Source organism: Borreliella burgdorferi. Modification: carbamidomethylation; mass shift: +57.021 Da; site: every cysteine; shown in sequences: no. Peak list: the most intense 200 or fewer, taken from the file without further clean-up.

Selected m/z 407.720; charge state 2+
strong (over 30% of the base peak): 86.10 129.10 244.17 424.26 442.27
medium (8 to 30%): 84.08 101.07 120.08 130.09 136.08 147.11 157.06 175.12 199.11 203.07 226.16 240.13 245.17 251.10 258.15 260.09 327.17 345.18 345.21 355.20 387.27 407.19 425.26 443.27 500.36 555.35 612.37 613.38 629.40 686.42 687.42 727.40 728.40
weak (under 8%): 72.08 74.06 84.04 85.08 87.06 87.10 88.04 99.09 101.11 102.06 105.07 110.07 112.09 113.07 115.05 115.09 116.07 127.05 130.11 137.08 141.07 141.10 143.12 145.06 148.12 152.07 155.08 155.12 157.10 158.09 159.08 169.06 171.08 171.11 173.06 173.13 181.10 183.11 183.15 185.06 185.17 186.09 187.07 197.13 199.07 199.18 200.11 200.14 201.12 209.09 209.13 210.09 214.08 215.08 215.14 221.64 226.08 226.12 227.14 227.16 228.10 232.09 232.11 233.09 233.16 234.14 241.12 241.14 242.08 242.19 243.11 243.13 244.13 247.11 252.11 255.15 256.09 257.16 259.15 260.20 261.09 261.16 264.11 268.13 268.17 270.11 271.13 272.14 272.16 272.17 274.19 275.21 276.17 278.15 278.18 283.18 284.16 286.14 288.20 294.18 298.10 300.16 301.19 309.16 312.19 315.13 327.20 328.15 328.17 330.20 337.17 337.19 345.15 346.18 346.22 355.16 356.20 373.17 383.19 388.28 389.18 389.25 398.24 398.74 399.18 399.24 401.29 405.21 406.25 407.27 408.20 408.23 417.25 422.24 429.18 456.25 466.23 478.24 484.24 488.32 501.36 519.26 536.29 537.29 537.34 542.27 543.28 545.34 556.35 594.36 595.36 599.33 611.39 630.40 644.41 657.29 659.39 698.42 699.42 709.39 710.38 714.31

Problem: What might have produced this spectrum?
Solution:
1. SN[+0.9840]GLPTPK | confident

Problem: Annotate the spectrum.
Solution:
ion	m/z
immonium T	74.06
immonium K-NH3	84.08
immonium K-NH3 isotope	85.08
immonium L/I	86.10
immonium L/I isotope	87.10
immonium K	101.11
y1-H2O	129.10
y1-NH3	130.09
y1-H2O isotope	130.11
internal GL-CO	143.12
internal N[+0.9840]G-CO	145.06
y1	147.11
y1 isotope	148.12
internal GL	171.11
internal N[+0.9840]G	173.06
internal PT-H2O	181.10
b2-H2O	185.06
internal PT	199.11
internal PT isotope	200.11
b2	203.07
y4²⁺	221.64
y2-H2O	226.16
y2-NH3	227.14
y2-H2O isotope	227.16
a3	232.09
b3-H2O	242.08
y2	244.17
y2 isotope	245.17
b3	260.09
b3 isotope	261.09
internal GLP	268.17
y5²⁺	278.18
internal N[+0.9840]GL	286.14
internal LPT-H2O	294.18
internal LPT	312.19
y3-H2O	327.20
a4	345.18
y3	345.21
a4 isotope	346.18
y3 isotope	346.22
b4-H2O	355.16
y7-H2O²⁺	355.20
b4	373.17
internal N[+0.9840]GLP	383.19
y4-H2O	424.26
y4-H2O isotope	425.26
y4	442.27
y4 isotope	443.27
y5-H2O	537.34
y5	555.35
y5 isotope	556.35
y6-H2O	594.36
y6	612.37
y6 isotope	613.38
y7-H2O	709.39
y7-H2O isotope	710.38
y7	727.40
y7 isotope	728.40

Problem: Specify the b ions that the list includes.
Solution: b2, b3 and b4.